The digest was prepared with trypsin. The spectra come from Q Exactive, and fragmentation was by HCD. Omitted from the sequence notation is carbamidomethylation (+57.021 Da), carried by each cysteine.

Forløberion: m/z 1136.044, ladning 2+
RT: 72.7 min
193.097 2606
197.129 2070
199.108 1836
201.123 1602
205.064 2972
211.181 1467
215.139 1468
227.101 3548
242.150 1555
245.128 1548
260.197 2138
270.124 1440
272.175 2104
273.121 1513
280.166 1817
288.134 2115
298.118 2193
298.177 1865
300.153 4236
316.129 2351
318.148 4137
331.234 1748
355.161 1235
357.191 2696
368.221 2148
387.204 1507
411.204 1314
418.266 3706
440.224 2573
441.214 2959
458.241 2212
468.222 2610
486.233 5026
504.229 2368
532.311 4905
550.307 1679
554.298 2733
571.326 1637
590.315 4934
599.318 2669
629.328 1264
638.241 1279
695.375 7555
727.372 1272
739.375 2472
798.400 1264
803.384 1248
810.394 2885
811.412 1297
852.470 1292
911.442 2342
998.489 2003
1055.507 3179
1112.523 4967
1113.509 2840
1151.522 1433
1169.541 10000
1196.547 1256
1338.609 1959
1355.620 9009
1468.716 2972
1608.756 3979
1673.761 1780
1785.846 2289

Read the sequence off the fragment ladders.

Precursor neutral mass is 2270.073 Da (m/z 1136.044, charge state 2+).

Beginning at water plus a proton (19.018), read the y ions from the C-terminus:
y2 260.197: +241.179 = a gap, perhaps K + L/I
y3 331.234: +71.037 = A
y4 418.266: +87.032 = S
y5 532.311: +114.045 = N
y6 695.375: +163.064 = Y
y7 810.394: +115.019 = D
y8 911.442: +101.048 = T
y9 998.489: +87.047 = S
y10 1055.507: +57.018 = G
y11 1112.523: +57.016 = G
y12 1169.541: +57.018 = G
y13 1355.620: +186.079 = W
y14 1468.716: +113.096 = L/I
y? 1785.846: +317.130 = a gap, perhaps M + W
Gap from the last y ion to MH+: 485.23 = an unread stretch

b ladder from the N-terminus, baseline proton = 1.007:
b? 300.153: +299.146 = a gap, perhaps L/I + W
b? 486.233: +186.080 = W
b? 599.318: +113.085 = L/I
b? 803.384: +204.066 = a gap, perhaps G + M(+15.99)

Reading, N- to C-terminus: [gap 299.146]WL[gap 204.066]LWGGGSTDYNSA[gap 241.179] (unresolved stretches are given as masses). Read L as L or I.

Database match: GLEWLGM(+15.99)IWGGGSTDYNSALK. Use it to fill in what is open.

Gap 299.146 -> GLE (299.148)
Gap 204.066 -> GM(+15.99) (204.057)
Gap 241.179 -> LK (241.179)
Total: 2270.068 Da calculated, 2270.073 Da from the precursor.

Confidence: 99%
Fragment matches:
  260.197 y_2
  331.234 y_3
  418.266 y_4
  532.311 y_5
  695.375 y_6
  810.394 y_7
  911.442 y_8
  998.489 y_9
  1055.507 y_10
  1112.523 y_11
  1169.541 y_12
  1355.620 y_13
  1468.716 y_14
  1785.846 y_17
  300.153 b_3
  486.233 b_4
  599.318 b_5
  803.384 b_7
  1151.522 y_12-H2O
  1338.609 y_13-NH3
  1608.756 y_16-CH4SO
  468.222 b_4-H2O
  739.375 b_7-CH4SO
  458.241 a_4
  571.326 a_5
  205.064 internal-GM(+15.99)
  273.121 internal-NSA
  288.134 internal-EW-CO
  298.118 internal-EW-H2O
  316.129 internal-EW
  318.148 internal-LGM(+15.99)
  357.191 internal-WLG
  504.229 internal-WLGM(+15.99)